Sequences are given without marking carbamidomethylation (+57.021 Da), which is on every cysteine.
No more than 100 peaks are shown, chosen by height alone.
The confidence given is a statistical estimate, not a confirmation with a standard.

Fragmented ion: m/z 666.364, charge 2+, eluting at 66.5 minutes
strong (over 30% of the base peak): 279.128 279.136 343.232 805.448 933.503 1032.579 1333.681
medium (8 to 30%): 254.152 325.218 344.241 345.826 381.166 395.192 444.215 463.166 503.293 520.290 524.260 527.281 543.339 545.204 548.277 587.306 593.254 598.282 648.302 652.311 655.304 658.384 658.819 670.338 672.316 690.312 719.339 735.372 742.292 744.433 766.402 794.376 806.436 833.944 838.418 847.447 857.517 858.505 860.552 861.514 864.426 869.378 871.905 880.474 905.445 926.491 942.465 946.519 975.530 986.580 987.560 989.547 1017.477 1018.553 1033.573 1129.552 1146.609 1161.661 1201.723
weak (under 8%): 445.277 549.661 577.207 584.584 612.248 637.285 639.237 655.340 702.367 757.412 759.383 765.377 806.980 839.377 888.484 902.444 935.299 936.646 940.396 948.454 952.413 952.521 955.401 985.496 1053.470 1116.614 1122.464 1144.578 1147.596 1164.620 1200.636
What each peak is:
mz,ion
343.232,y3 +PVK
658.384,y6 +N(deam)VT
805.448,y7 +F
933.503,y8 +Q
1032.579,y9 +V
527.281,b5
1144.578,y10-NH3
1033.573,y9 M+1
Best candidate: GIEVQFN(deam)VTPVK, 0.55

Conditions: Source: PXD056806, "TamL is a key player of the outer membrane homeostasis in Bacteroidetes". Organism: Flavobacterium johnsoniae. The study asks what the TamA-like lipoprotein TamL does in the Bacteroidota Flavobacterium johnsoniae, using an IPTG-controlled TamL depletion strain. Cells were grown with IPTG (TamL expressed) or without it (TamL depleted), and outer membrane fractions and outer membrane vesicles were compared by label-free proteomics, with lipidomics and pull-downs as further analyses. Conditions of this sample: medium: CYE medium. Digestion: trypsin. The spectra were recorded on timsTOF Pro.